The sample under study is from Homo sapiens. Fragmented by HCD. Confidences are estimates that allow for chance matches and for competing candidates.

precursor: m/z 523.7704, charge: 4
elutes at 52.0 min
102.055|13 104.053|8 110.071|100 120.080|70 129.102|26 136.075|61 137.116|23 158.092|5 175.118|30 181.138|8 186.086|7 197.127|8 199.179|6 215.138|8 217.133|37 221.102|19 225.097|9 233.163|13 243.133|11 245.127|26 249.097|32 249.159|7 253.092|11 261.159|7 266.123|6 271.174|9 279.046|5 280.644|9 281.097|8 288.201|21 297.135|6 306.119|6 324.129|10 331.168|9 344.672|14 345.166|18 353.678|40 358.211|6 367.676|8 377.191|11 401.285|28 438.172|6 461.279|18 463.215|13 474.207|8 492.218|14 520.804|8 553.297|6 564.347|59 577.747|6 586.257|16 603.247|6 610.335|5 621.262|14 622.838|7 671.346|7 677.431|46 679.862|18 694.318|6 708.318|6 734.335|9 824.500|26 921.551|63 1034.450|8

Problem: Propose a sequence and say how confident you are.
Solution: (pyro)-QHKDELNADHPFIYIIR - 0.99

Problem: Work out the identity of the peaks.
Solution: 102.055 -> immonium E; 110.071 -> immonium H; 120.080 -> immonium F; 136.075 -> immonium Y; 158.092 -> y_1-17; 175.118 -> y_1; 186.086 -> int(NA); 215.138 -> int(EL-28); 217.133 -> int(PF-28); 221.102 -> a_2; 225.097 -> int(DH-28); 233.163 -> int(FI-28); 243.133 -> int(EL); 245.127 -> int(PF); 249.097 -> b_2; 253.092 -> int(DH); 261.159 -> int(FI); 271.174 -> y_2-17; 288.201 -> y_2; 324.129 -> int(ADH); 358.211 -> int(PFI); 367.676 -> b_6^2; 377.191 -> b_3; 401.285 -> y_3; 438.172 -> int(NADH); 461.279 -> y_7^2; 474.207 -> b_4-18; 492.218 -> b_4; 564.347 -> y_4; 577.747 -> b_10-17^2; 586.257 -> b_10^2; 603.247 -> b_5-18; 621.262 -> b_5; 622.838 -> y_10^2; 671.346 -> y_11-17^2; 677.431 -> y_5; 679.862 -> y_11^2; 708.318 -> b_12^2; 824.500 -> y_6; 921.551 -> y_7; 1034.450 -> b_9

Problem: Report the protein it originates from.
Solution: Serpin B5 (SERPINB5, P36952), residues 343 to 359.